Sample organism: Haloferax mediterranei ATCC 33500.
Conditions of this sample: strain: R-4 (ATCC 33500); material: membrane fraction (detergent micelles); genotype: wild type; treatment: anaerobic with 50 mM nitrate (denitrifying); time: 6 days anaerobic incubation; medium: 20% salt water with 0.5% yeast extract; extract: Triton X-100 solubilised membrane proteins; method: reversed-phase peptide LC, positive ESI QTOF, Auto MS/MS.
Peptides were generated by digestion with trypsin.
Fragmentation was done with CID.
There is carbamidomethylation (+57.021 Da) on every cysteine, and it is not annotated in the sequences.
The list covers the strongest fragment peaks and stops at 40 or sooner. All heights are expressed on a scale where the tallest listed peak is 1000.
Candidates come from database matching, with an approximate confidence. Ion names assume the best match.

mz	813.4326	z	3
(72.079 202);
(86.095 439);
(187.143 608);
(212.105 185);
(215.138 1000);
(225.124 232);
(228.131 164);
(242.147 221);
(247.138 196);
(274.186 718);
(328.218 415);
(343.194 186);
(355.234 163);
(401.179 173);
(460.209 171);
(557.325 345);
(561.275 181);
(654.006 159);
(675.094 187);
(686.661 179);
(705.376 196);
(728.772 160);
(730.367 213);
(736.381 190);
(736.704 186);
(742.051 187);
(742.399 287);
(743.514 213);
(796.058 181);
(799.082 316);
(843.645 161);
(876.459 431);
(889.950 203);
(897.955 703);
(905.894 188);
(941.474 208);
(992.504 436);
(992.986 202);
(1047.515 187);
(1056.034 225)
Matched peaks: -
Candidate: not identified
Observed mass: 2437.276 Da